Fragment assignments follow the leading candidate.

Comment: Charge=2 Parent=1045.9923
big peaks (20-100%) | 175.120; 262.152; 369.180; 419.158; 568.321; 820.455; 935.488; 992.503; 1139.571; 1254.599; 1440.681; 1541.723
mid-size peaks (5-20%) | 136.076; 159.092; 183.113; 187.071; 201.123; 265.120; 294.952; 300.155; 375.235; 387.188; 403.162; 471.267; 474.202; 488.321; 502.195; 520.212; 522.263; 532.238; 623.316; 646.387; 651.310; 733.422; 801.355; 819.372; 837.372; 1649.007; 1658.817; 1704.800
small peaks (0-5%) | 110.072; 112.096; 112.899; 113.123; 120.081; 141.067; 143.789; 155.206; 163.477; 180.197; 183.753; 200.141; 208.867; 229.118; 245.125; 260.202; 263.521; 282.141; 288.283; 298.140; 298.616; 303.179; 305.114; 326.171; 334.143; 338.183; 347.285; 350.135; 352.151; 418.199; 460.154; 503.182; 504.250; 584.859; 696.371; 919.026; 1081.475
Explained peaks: 992.503 is y10, 1254.599 is y12, 1139.571 is y11, 1440.681 is y13, 1541.723 is y14, 820.455 is y8, 262.152 is y2, 369.180 is b4-H2O, 935.488 is y9, 175.120 is y1, 136.076 is imm Y, 375.235 is y3, 646.387 is y6, 532.238 is b5-H2O, 387.188 is b4, 733.422 is y7, 1704.800 is y15, 300.155 is b3, 201.123 is int. LS, 488.321 is y4, 403.162 is int. TWD, 819.372 is b7-H2O, 265.120 is int. YT, 183.113 is int. LS-H2O, 187.071 is b2, 159.092 is imm W, 837.372 is b7, 1081.475 is b9-H2O, 352.151 is int. SYT, 334.143 is int. SYT-H2O, 120.081 is imm F, 245.125 is y2-NH3, 229.118 is int. DL
Ranked matches:
  ADLSYTWDFGDSSGTLISR (0.99)
Chemical formula: C92H135N23O33
Theoretical neutral mass: 2089.9593 Da
Matched intensity: 76%
Source protein: Melanocyte protein PMEL (PMEL, P40967)
Location: 254-272
Species: Homo sapiens
Neutral mass: 2089.970 Da

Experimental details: organism=Homo sapiens. Fragmentation was carried out by HCD.